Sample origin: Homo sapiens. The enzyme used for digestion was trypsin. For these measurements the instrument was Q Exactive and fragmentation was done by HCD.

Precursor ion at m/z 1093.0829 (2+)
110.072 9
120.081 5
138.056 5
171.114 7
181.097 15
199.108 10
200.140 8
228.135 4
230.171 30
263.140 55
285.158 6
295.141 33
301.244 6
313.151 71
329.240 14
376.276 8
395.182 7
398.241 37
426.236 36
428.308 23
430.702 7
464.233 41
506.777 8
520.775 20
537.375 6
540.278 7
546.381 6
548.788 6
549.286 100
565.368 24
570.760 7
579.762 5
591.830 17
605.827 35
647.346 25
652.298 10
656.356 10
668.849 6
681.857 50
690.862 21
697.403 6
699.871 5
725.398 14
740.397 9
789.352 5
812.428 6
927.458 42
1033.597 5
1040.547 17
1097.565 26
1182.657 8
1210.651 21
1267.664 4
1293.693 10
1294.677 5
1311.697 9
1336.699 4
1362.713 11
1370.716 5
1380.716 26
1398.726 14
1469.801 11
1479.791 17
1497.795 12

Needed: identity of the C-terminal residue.
Phenylalanine, written F.

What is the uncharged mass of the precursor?
2184.151 Da. Working: subtract the proton mass 1.00728 from the m/z, then multiply by 2.

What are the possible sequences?
#1 [TMT6plex]-VVHC[Carbamidomethyl]SDLGLTSVPTNIPF	confident, 99%

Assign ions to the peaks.
immonium H = 110.072, immonium F = 120.081, int. LG = 171.114, int. PT-H2O = 181.097, int. PT = 199.108, int. NI-CO = 200.140, int. NI = 228.135, whole tag = 230.171, y2 = 263.140, int. PTN-H2O = 295.141, a1 = 301.244, int. PTN = 313.151, b1 = 329.240, int. PTNI = 426.236, b2 = 428.308, a3 = 537.375, b3 = 565.368, b9++ = 605.827, b10-H2O++ = 647.346, b10++ = 656.356, b11-H2O++ = 690.862, a4 = 697.403, b11++ = 699.871, b4 = 725.398, b12-H2O++ = 740.397, b5 = 812.428, b6 = 927.458, b7 = 1040.547, b8 = 1097.565, a9 = 1182.657, b9 = 1210.651, b10-H2O = 1293.693, b10 = 1311.697, b11-H2O = 1380.716, b11 = 1398.726, a12 = 1469.801, b12-H2O = 1479.791, b12 = 1497.795